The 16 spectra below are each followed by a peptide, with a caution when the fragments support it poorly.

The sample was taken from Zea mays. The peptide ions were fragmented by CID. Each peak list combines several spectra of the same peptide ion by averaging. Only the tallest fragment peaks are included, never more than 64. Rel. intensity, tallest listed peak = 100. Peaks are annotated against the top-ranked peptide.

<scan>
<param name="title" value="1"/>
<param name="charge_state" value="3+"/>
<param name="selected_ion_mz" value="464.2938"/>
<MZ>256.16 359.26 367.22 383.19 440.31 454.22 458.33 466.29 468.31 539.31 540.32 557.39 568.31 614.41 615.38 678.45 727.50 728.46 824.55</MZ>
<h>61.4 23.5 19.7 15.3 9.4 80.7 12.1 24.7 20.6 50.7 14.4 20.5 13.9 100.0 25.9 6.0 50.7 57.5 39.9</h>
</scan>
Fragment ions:
- int GVV, 256.16
- y3, 359.26
- int PIGV, 367.22
- int N(deam)GIP, 383.19
- y4-H2O, 440.31
- b5, 454.22
- y4, 458.33
- int PIGVV, 466.29
- y5, 557.39
- y6, 614.41
- y7, 727.50
- y8, 824.55
What it could be:
1) PLAN(deam)GIPIGVVLVK - secure, 99%
Matched intensity: 71%
Bond coverage: 7 of 13

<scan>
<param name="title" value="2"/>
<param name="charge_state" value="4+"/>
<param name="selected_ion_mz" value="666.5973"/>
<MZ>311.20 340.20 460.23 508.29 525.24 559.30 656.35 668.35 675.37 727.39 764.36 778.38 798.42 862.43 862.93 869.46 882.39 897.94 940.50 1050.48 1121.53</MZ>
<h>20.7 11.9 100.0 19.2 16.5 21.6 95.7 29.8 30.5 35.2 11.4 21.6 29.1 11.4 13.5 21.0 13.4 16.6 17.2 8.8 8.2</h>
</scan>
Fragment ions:
- int NKP, 340.20
- y4, 460.23
- y5, 559.30
- y6, 656.35
- b8, 675.37
- y7, 727.39
- b16++, 778.38
- y8, 798.42
- b18++, 862.43
- b18++ iso1, 862.93
- y9, 869.46
- b19++, 897.94
- y10, 940.50
What it could be:
1) PAAVPAPAPENKPDAEPAAAAAPVPDTK - probable, 90%
Matched intensity: 77%
Bond coverage: 9 of 27

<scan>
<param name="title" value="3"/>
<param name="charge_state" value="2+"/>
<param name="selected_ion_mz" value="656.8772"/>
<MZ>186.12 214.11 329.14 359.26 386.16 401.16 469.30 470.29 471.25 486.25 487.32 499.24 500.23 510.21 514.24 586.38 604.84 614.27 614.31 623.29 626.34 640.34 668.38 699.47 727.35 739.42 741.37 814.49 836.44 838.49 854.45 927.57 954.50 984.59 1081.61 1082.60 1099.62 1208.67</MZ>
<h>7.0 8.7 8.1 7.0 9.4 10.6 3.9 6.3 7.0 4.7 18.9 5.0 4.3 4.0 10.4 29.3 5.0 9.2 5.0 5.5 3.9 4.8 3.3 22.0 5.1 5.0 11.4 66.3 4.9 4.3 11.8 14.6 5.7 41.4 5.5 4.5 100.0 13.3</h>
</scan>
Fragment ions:
- a2, 186.12
- b2, 214.11
- b3, 329.14
- y3, 359.26
- b4, 386.16
- int DGLD, 401.16
- y4-H2O, 469.30
- y4-NH3, 470.29
- a5, 471.25
- y4, 487.32
- b5, 499.24
- y5, 586.38
- b6, 614.27
- y6, 699.47
- b7, 727.35
- y7, 814.49
- y8, 927.57
- y9, 984.59
- y10-H2O, 1081.61
- y10-NH3, 1082.60
- y10, 1099.62
What it could be:
1) NVDGLDIVQLVK - secure, 99%
Matched intensity: 78%
Bond coverage: 8 of 11

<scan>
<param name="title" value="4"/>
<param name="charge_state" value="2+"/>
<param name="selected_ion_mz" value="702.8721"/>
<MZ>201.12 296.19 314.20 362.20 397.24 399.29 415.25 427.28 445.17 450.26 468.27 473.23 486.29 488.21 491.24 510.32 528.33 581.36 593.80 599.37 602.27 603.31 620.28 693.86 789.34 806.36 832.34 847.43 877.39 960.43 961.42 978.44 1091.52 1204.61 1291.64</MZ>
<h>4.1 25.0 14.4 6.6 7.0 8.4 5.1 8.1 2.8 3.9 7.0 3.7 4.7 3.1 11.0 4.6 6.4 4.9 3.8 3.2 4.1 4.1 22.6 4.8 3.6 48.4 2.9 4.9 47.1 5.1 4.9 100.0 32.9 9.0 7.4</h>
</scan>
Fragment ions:
- b2, 201.12
- b3-H2O, 296.19
- b3, 314.20
- y3, 362.20
- a4, 399.29
- int SLIT, 415.25
- b4, 427.28
- int WEE, 445.17
- y4-H2O, 473.23
- int TAWE, 488.21
- y4, 491.24
- b5-H2O, 510.32
- b5, 528.33
- b6-H2O, 581.36
- y10-H2O++, 593.80
- b6, 599.37
- y5-H2O, 602.27
- y5, 620.28
- p-H2O++, 693.86
- y6-NH3, 789.34
- y6, 806.36
- y7, 877.39
- y8-H2O, 960.43
- y8-NH3, 961.42
- y8, 978.44
- y9, 1091.52
- y10, 1204.61
- y11, 1291.64
What it could be:
1) LSLITAWEESQK - secure, 99%
Matched intensity: 92%
Bond coverage: 9 of 11

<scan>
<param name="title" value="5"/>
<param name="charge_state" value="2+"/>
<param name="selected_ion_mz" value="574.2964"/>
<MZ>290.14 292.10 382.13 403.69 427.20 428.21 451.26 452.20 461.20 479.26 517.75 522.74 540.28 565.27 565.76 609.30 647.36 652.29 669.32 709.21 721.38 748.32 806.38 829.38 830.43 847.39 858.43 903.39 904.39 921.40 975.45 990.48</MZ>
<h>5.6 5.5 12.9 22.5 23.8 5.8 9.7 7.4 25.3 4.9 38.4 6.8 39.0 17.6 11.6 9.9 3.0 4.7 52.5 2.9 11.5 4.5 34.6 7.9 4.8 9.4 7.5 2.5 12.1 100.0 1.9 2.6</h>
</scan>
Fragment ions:
- y2, 290.14
- int DHE, 382.13
- y6++, 403.69
- y3, 427.20
- y3 iso1, 428.21
- a4, 451.26
- y7-H2O++, 452.20
- y7++, 461.20
- b4, 479.26
- y8++, 517.75
- y4, 540.28
- y5-NH3, 652.29
- y5, 669.32
- b6, 721.38
- y6, 806.38
- a7, 830.43
- b7, 858.43
- y7-H2O, 903.39
- y7, 921.40
What it could be:
1) LIDHEIHDR - secure, 99%
Matched intensity: 81%
Bond coverage: 7 of 8

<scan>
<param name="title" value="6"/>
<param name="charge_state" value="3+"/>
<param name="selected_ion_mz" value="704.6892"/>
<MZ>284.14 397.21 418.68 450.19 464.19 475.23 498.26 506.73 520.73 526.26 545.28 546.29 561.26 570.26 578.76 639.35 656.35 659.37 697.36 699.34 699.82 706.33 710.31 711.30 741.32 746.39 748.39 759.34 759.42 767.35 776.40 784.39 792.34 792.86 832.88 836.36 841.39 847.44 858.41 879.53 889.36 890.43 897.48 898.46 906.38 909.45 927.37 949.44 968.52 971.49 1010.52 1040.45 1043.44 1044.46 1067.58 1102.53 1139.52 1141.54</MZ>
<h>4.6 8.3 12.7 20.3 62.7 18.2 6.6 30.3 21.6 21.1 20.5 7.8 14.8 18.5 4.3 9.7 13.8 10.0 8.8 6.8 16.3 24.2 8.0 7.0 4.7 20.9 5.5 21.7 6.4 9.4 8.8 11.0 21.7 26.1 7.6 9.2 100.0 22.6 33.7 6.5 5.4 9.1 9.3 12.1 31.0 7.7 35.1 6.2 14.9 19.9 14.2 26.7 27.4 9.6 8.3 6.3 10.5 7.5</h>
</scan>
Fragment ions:
- y7, 659.37
- b8-H2O, 741.32
- y8, 746.39
- b8, 759.34
- y9, 847.44
- b9, 858.41
- b10, 971.49
- y10, 1010.52
- b11, 1102.53
- y11, 1141.54
What it could be:
1) LPSSSDTAVIMYTSGSTGLPK - probable, 90%
Matched intensity: 17%
Bond coverage: 7 of 20

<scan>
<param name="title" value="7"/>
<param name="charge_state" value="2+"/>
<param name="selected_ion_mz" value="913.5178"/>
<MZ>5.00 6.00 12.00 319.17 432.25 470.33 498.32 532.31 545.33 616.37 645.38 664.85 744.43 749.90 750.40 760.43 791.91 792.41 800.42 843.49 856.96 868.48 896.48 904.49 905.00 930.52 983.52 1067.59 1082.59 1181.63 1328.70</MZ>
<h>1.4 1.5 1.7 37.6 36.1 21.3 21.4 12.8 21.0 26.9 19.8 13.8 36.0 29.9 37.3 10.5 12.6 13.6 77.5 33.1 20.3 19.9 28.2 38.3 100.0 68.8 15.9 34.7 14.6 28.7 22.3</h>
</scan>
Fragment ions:
- y3, 319.17
- y4, 432.25
- a5, 470.33
- b5, 498.32
- y5, 545.33
- y6, 616.37
- b6, 645.38
- y12++, 664.85
- y7, 744.43
- y14++, 749.90
- y14++ iso1, 750.40
- y15-NH3++, 791.91
- y15-NH3++ iso1, 792.41
- y15++, 800.42
- y8, 843.49
- y16++, 856.96
- a8, 868.48
- b8, 896.48
- p-H2O++, 904.49
- p-NH3++, 905.00
- y9, 930.52
- b9, 983.52
- y10, 1067.59
- b10, 1082.59
- y11, 1181.63
- y12, 1328.70
What it could be:
1) LLTGLFNHSVQAIISGR - secure, 99%
Matched intensity: 97%
Bond coverage: 13 of 16

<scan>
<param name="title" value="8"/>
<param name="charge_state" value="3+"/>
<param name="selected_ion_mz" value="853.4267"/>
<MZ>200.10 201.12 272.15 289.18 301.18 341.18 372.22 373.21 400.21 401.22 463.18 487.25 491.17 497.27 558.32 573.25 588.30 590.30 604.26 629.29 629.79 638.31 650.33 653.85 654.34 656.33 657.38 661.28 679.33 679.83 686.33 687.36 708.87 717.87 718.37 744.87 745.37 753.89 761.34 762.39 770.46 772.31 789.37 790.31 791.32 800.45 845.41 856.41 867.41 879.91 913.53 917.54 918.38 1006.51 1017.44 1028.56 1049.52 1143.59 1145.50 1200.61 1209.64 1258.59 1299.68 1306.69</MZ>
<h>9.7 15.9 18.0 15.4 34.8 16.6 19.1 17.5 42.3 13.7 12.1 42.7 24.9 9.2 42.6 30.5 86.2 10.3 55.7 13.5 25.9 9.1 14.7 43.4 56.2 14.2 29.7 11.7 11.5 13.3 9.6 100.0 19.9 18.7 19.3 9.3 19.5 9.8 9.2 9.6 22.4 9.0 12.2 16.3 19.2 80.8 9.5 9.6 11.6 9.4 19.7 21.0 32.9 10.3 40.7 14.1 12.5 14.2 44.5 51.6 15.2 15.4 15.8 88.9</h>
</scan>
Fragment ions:
- int VT, 201.12
- y3, 373.21
- a4, 463.18
- y4, 487.25
- b4, 491.17
- y5, 588.30
- b5, 604.26
- y12++, 650.33
- b6, 661.28
- y6, 687.36
- y14-H2O++, 762.39
- b7-H2O, 772.31
- b7, 790.31
- y7, 800.45
- y8, 913.53
- b8, 918.38
- b9, 1017.44
- y9, 1028.56
- y10, 1143.59
- y11, 1200.61
- y12, 1299.68
What it could be:
1) MTEEIGEQVQ(deam)IVGDDLLVTNPTR - secure, 98%
Matched intensity: 43%
Bond coverage: 16 of 22

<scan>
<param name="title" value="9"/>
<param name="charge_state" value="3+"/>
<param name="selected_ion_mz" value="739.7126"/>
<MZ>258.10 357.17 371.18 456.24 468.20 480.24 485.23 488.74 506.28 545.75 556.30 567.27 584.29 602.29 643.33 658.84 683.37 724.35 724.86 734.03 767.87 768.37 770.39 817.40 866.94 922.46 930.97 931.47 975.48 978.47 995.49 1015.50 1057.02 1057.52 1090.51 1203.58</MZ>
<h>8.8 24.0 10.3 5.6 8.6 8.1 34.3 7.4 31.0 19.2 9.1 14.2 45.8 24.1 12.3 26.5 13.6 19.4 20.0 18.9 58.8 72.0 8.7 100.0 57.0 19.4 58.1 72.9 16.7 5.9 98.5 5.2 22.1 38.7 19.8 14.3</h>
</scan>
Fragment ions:
- int EQ, 258.10
- b3, 357.17
- int LEQ, 371.18
- int EQVV, 456.24
- b4-NH3, 468.20
- b4, 485.23
- y4, 506.28
- y9++, 545.75
- a5, 556.30
- b5-NH3, 567.27
- b5, 584.29
- y10++, 602.29
- y5, 643.33
- y11++, 658.84
- b6, 683.37
- y12++, 724.35
- y12++ iso1, 724.86
- p-NH3+++, 734.03
- y13++, 767.87
- y13++ iso1, 768.37
- b7, 770.39
- y14++, 817.40
- y15++, 866.94
- y16-NH3++, 922.46
- y16++, 930.97
- y16++ iso1, 931.47
- y8, 975.48
- y17++, 995.49
- y9, 1090.51
- y10, 1203.58
What it could be:
1) NLEQVVSMILN(deam)GFQHPHPR - secure, 98%
Matched intensity: 91%
Bond coverage: 12 of 18

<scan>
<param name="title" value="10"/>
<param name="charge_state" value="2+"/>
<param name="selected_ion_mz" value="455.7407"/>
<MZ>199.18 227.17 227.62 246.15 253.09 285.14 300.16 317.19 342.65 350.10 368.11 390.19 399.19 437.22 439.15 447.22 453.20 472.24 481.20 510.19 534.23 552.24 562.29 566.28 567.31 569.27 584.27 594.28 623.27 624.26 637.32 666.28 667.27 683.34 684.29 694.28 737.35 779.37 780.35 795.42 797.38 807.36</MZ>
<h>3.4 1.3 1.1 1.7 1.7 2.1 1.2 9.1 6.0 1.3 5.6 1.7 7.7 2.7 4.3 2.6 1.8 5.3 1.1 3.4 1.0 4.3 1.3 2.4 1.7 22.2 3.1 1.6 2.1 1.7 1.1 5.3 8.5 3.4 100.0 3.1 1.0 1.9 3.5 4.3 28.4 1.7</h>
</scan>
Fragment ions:
- a2, 199.18
- b2, 227.17
- y4++, 227.62
- y2, 246.15
- int DH, 253.09
- y5++, 285.14
- y3-NH3, 300.16
- y3, 317.19
- y6++, 342.65
- int DDH, 368.11
- y7-H2O++, 390.19
- y7++, 399.19
- y4-NH3, 437.22
- int DDHA, 439.15
- p-NH3++, 447.22
- int IDDH, 481.20
- y5-NH3, 552.24
- a5, 566.28
- y5, 569.27
- b5, 594.28
- y6-H2O, 666.28
- y6-NH3, 667.27
- y6, 684.29
- y7-H2O, 779.37
- y7-NH3, 780.35
- y7, 797.38
What it could be:
1) LIDDHAAR - secure, 99%
Matched intensity: 86%
Bond coverage: 6 of 7

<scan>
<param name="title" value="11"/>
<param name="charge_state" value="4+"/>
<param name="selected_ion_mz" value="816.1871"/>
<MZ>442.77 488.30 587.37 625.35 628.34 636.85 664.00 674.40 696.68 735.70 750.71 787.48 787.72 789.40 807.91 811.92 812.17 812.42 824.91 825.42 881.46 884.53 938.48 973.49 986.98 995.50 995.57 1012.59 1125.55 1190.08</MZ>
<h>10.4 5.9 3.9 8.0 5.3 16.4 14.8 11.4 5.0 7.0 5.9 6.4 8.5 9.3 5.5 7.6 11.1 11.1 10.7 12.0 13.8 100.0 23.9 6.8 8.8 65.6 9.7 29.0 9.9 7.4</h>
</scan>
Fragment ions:
- y8++, 442.77
- y4, 488.30
- y5, 587.37
- int PLSVID, 625.35
- y11-NH3++, 628.34
- y11++, 636.85
- b20+++, 664.00
- y6, 674.40
- b22+++, 750.71
- y7, 787.48
- b16++, 789.40
- p-NH3++++, 811.92
- p-NH3++++ iso1, 812.17
- p-NH3++++ iso2, 812.42
- b17++, 824.91
- b17++ iso1, 825.42
- b18++, 881.46
- y8, 884.53
- b19++, 938.48
- b20-NH3++, 986.98
- b20++, 995.50
- y9-NH3, 995.57
- y9, 1012.59
- b22++, 1125.55
What it could be:
1) LVYHSATSSAGPLHGVALNNPYQPLSVIDLK - probable, 90%
Matched intensity: 91%
Bond coverage: 11 of 30

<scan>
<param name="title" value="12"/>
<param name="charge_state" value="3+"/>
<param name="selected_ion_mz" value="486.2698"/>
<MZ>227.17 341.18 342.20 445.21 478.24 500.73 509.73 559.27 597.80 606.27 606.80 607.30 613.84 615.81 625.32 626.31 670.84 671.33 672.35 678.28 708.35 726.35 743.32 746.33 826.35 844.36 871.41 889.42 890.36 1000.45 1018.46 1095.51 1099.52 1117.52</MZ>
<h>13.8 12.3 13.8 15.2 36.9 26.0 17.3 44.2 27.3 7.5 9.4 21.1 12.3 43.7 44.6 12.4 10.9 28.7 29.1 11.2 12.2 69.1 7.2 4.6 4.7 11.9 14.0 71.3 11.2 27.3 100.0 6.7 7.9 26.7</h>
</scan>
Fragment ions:
- b2, 227.17
- y3, 341.18
- int LVE, 342.20
- y7++, 445.21
- y4, 478.24
- y8-H2O++, 500.73
- y8++, 509.73
- y9++, 559.27
- y10-H2O++, 606.80
- y10-NH3++, 607.30
- y10++, 615.81
- y5, 625.32
- y5 iso1, 626.31
- y11++, 672.35
- y6-H2O, 708.35
- y6, 726.35
- y7-H2O, 871.41
- y7, 889.42
- y8-H2O, 1000.45
- y8, 1018.46
- y9-H2O, 1099.52
- y9, 1117.52
What it could be:
1) LLLVEYTFHGHK - secure, 99%
Matched intensity: 82%
Bond coverage: 9 of 11

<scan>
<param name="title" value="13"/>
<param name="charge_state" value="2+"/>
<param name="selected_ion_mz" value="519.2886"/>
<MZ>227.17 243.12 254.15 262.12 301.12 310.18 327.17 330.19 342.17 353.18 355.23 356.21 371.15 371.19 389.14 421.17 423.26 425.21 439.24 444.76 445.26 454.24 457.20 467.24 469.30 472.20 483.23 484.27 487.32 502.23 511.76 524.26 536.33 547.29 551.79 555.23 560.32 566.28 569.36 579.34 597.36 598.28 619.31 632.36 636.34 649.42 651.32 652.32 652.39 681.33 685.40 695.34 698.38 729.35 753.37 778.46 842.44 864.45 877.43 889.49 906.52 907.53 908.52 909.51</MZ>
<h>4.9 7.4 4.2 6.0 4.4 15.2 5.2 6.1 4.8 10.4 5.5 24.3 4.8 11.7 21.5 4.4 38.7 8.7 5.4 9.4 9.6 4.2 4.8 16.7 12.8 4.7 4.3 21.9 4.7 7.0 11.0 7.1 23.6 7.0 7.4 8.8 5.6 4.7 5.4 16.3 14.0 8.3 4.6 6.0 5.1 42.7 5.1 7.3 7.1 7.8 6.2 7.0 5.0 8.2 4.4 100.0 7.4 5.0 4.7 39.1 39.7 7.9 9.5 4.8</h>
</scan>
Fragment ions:
- y2, 310.18
- int QEL-H2O, 353.18
- int ELI, 356.21
- int QEL, 371.19
- b3, 389.14
- y3, 423.26
- y7-H2O++, 444.76
- y7-NH3++, 445.26
- int ELIL, 469.30
- int QELI, 484.27
- b4, 502.23
- y4, 536.33
- b5-NH3, 598.28
- y5, 649.42
- y6, 778.46
- y7-NH3, 889.49
- y7, 906.52
- y7 iso1, 907.53
What it could be:
1) MQELILYK - secure, 99%
Matched intensity: 59%
Bond coverage: 6 of 7

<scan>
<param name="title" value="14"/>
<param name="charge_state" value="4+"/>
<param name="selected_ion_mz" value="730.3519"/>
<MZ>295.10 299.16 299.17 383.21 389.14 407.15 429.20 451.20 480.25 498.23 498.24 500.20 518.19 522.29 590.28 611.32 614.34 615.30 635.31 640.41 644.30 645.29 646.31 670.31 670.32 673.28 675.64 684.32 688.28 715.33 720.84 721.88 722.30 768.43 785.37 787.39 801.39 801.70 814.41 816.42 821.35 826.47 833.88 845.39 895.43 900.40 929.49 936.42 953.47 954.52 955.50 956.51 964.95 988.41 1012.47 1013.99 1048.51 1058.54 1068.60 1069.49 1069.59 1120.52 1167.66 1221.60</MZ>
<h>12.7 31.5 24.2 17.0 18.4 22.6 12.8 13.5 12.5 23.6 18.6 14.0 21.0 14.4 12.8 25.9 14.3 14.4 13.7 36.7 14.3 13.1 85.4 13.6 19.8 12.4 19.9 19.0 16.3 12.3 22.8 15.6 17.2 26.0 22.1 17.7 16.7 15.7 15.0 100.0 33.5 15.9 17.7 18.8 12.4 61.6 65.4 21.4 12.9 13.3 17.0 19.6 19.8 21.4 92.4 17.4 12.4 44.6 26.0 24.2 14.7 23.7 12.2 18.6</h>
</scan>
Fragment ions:
- b3, 299.17
- y3, 383.21
- y4-H2O, 480.25
- y4, 498.24
- y5, 611.32
- b13-NH3++, 715.33
- y7, 785.37
- y22+++, 801.39
- y16++, 833.88
- b8, 895.43
- y8, 900.40
- b18++, 953.47
- y19++, 1012.47
- y20++, 1069.49
What it could be:
1) LGQAFYTNPPYHGPGTFGLDSSIDHAR - probable, 90%
Matched intensity: 25%
Bond coverage: 11 of 26

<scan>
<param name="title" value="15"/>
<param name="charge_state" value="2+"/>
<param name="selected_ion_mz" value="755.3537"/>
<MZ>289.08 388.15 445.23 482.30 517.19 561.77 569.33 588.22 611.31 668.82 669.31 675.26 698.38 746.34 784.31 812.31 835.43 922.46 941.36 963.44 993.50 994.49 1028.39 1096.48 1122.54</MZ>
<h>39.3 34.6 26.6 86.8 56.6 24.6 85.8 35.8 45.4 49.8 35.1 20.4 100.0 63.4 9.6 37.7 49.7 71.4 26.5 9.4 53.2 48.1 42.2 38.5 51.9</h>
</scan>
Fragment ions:
- b2, 289.08
- b3, 388.15
- y4, 482.30
- b4, 517.19
- y10++, 561.77
- y5, 569.33
- b5, 588.22
- y11++, 611.31
- y12++, 668.82
- y12++ iso1, 669.31
- b6, 675.26
- y6, 698.38
- p-H2O++, 746.34
- a7, 784.31
- b7, 812.31
- y7, 835.43
- y8, 922.46
- b8, 941.36
- y9, 993.50
- y9 iso1, 994.49
- b9, 1028.39
- y10, 1122.54
What it could be:
1) (ac)-MDVEASHESPPLR - secure, 99%
Matched intensity: 93%
Bond coverage: 9 of 12

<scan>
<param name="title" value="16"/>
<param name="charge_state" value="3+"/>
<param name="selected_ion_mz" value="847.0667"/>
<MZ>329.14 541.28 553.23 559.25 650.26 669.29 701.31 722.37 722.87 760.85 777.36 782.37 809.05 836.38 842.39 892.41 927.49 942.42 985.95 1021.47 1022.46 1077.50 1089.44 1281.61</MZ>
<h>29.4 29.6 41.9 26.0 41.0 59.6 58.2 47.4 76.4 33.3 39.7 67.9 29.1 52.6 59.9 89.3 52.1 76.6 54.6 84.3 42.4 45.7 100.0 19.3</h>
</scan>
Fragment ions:
- y5, 541.28
- b5-NH3, 553.23
- y6, 701.31
- y21+++, 809.05
- y15++, 892.41
- b10, 1077.50
- y9, 1089.44
What it could be:
1) NPTWASVTYGIFLC(cam)LDC(cam)SAAHR - uncertain, 60%